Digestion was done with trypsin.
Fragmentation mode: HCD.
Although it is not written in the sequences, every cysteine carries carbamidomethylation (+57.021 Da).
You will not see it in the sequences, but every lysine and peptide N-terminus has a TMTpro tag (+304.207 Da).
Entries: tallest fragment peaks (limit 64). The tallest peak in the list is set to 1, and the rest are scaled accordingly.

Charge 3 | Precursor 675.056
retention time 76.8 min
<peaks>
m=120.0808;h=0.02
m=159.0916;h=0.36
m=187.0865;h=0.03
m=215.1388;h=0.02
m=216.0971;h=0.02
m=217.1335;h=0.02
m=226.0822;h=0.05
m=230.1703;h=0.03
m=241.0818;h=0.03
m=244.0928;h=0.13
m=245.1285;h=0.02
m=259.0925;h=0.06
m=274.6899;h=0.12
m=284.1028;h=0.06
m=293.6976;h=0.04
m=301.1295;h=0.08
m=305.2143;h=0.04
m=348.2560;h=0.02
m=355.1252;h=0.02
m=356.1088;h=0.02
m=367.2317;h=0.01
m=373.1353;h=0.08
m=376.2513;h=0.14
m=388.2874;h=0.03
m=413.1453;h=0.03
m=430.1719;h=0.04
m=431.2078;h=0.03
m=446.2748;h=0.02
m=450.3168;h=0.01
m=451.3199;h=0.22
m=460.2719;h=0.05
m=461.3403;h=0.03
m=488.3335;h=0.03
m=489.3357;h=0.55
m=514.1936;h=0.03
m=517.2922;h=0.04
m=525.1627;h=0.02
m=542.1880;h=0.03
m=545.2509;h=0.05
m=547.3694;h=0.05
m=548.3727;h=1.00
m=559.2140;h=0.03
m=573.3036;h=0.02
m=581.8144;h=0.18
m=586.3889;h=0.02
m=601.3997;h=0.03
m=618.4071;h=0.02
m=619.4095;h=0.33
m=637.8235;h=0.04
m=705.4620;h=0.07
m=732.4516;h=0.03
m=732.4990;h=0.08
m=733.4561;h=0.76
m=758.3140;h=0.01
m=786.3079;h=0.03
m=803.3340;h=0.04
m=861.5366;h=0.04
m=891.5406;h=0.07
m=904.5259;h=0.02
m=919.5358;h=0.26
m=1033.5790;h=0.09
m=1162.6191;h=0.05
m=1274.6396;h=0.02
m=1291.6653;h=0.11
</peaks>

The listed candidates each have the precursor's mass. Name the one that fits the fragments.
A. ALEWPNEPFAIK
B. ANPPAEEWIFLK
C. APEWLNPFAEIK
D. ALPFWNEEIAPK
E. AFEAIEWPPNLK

Which one? D, ALPFWNEEIAPK. The matched b and y ions number 3 for A, 2 for B, 2 for C, 14 for D and 2 for E.

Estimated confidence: 99%
Fragment assignments: [(548.3727, "y2"), (733.4561, "b4"), (489.3357, "b2"), (159.0916, "imm(W)"), (619.4095, "y3"), (919.5358, "b5"), (451.3199, "y1"), (376.2513, "b1"), (244.0928, "internal-NE"), (274.6899, "y2++"), (1291.6653, "b8"), (1033.5790, "b6"), (301.1295, "internal-WN"), (373.1353, "internal-NEE"), (732.4990, "y4"), (705.4620, "a4"), (891.5406, "a5"), (259.0925, "internal-EE"), (226.0822, "internal-NE-H2O"), (1162.6191, "b7"), (545.2509, "internal-PFWN"), (430.1719, "internal-WNE"), (861.5366, "y5"), (305.2143, "whole tag"), (803.3340, "internal-PFWNEE"), (241.0818, "internal-EE-H2O"), (461.3403, "a2"), (601.3997, "y3-H2O"), (431.2078, "internal-PFW"), (559.2140, "internal-WNEE"), (586.3889, "b3"), (1274.6396, "b8-NH3"), (355.1252, "internal-NEE-H2O"), (245.1285, "internal-PF"), (348.2560, "a1"), (120.0808, "imm(F)"), (216.0971, "internal-NE-CO"), (217.1335, "internal-PF-CO")]